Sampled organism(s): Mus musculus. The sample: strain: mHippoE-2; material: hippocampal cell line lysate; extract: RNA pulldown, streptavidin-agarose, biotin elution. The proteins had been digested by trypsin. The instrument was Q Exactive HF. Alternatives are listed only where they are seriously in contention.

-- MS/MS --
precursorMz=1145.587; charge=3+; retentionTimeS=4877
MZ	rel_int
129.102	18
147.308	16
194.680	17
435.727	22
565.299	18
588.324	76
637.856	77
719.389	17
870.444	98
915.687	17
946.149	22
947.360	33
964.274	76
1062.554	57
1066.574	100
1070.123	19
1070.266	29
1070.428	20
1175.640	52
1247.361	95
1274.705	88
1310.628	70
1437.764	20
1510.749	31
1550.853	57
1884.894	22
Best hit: KGVFTGSSGLQIVYLSGTESLDEPVPAHSFSPK [highly likely]
Formula: C155H240N38O50
Calculated mass: 3433.7406 Da
Share of listed intensity explained: 70%
Bond coverage: 10 of 32
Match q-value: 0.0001
From protein: CWF19-like protein 1 (Cwf19l1, Q8CI33)
Residues: 99-131
Taxon: Mus musculus
Observed mass: 3433.739 Da
Peak identities: 129.102 [y1-H2O], 435.727 [y8++], 565.299 [y5], 588.324 [b12++], 637.856 [b13++], 719.389 [b14++], 870.444 [y8], 1062.554 [b11], 1066.574 [y10], 1175.640 [b12], 1274.705 [b13], 1310.628 [y12], 1437.764 [b14], 1510.749 [y14], 1550.853 [b15], 1884.894 [y18]